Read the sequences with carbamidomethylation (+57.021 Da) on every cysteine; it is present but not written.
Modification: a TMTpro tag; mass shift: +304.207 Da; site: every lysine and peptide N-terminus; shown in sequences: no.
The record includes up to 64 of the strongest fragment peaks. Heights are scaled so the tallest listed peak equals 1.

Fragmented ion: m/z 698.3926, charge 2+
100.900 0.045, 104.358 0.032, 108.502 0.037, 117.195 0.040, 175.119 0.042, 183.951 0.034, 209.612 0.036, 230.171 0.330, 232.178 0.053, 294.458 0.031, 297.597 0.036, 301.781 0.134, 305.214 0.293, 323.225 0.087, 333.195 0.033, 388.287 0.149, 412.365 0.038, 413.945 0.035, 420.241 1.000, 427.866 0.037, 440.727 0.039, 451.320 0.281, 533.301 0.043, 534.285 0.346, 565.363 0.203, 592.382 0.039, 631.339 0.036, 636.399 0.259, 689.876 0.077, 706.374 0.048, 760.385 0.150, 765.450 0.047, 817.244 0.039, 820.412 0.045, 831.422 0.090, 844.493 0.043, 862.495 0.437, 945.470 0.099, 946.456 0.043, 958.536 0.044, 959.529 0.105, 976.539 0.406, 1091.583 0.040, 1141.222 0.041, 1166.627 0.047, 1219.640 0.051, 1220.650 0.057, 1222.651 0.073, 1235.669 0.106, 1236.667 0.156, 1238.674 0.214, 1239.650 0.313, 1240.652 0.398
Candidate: N(+0.98)NPEANK 0.99
Modifications: deamidation on N1 | Molecular formula: C47[13C]14H100N12[15N]4O20 | Calculated mass: 1394.7651 Da | Precursor mass error: +4.0 ppm | Matched intensity: 55% | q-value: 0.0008 | Measured neutral mass: 1394.771 Da | Order taken from the database: none
Annotated peaks: 420.241 (b1); 862.495 (y5); 976.539 (y6); 534.285 (b2); 305.214 (whole tag); 451.320 (y1); 636.399 (y3); 565.363 (y2); 760.385 (b4); 945.470 (b6); 831.422 (b5); 689.876 (p-NH3++); 765.450 (y4); 958.536 (y6-H2O); 844.493 (y5-H2O); 631.339 (b3)

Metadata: The sample under study is from Arabidopsis thaliana. Sample details: material: seedlings; medium: MS solid medium. Peptides were generated by digestion with trypsin. Mass spectrometer Q Exactive HF, fragmentation HCD.